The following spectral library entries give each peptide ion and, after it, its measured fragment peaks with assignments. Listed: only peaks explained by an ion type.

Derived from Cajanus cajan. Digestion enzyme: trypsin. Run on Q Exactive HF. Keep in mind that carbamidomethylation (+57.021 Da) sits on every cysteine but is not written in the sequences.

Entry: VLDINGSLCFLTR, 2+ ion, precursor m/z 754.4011
x:175.119, abundance:11.4, annotation:y1
x:185.165, abundance:59.9, annotation:a2
x:201.124, abundance:22.2, annotation:internal SL
x:213.160, abundance:38.8, annotation:b2
x:229.118, abundance:7.5, annotation:internal LD
x:258.145, abundance:5.5, annotation:internal GSL
x:276.166, abundance:6.3, annotation:y2
x:328.187, abundance:57.8, annotation:b3
x:389.251, abundance:5.3, annotation:y3
x:536.319, abundance:7.0, annotation:y4
x:696.350, abundance:21.4, annotation:y5
x:809.434, abundance:20.4, annotation:y6
x:896.464, abundance:21.5, annotation:y7
x:953.487, abundance:52.1, annotation:y8
x:1050.505, abundance:14.4, annotation:y9-NH3
x:1067.530, abundance:100.0, annotation:y9
x:1163.594, abundance:6.1, annotation:y10-NH3
x:1180.618, abundance:25.0, annotation:y10
x:1278.614, abundance:10.7, annotation:y11-NH3
x:1295.641, abundance:54.7, annotation:y11
Confidence: firm, 99%

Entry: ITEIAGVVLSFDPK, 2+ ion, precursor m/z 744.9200
x:130.086, abundance:7.2, annotation:y1-NH3
x:147.113, abundance:8.3, annotation:y1
x:187.144, abundance:19.7, annotation:a2
x:197.128, abundance:76.0, annotation:b2-H2O
x:213.087, abundance:16.3, annotation:internal DP
x:215.139, abundance:39.0, annotation:b2
x:226.155, abundance:17.6, annotation:y2-H2O
x:228.135, abundance:9.8, annotation:internal AGV
x:231.098, abundance:20.6, annotation:internal TE
x:243.134, abundance:6.9, annotation:internal EI
x:244.166, abundance:100.0, annotation:y2
x:256.165, abundance:8.4, annotation:internal GVV
x:326.171, abundance:59.7, annotation:b3-H2O
x:327.203, abundance:7.5, annotation:internal AGVV
x:344.182, abundance:48.2, annotation:b3
x:415.218, abundance:15.6, annotation:internal TEIA
x:463.218, abundance:16.1, annotation:internal LSFD
x:593.291, abundance:20.8, annotation:y5
x:706.377, abundance:24.6, annotation:y6
x:805.446, abundance:29.8, annotation:y7
x:961.535, abundance:37.8, annotation:y9
x:1032.577, abundance:37.3, annotation:y10
x:1145.654, abundance:8.4, annotation:y11
Confidence: firm, 99%

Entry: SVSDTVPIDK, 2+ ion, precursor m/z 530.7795
x:130.086, abundance:6.3, annotation:y1-NH3
x:147.113, abundance:6.1, annotation:y1
x:159.113, abundance:100.0, annotation:a2
x:183.149, abundance:9.4, annotation:internal PI-CO
x:187.108, abundance:16.5, annotation:b2
x:201.124, abundance:3.0, annotation:internal TV
x:203.067, abundance:3.1, annotation:internal SD
x:211.144, abundance:5.1, annotation:internal PI
x:244.130, abundance:3.0, annotation:y2-H2O
x:262.140, abundance:25.0, annotation:y2
x:286.103, abundance:10.8, annotation:internal SDT-H2O
x:304.113, abundance:10.7, annotation:internal SDT
x:326.171, abundance:16.6, annotation:internal PID
x:375.224, abundance:3.4, annotation:y3
x:403.182, abundance:2.9, annotation:internal VSDT
x:454.265, abundance:5.6, annotation:y4-H2O
x:472.276, abundance:95.4, annotation:y4
x:571.346, abundance:5.2, annotation:y5
x:672.392, abundance:6.4, annotation:y6
x:787.423, abundance:3.5, annotation:y7
x:874.451, abundance:31.9, annotation:y8
Confidence: firm, 99%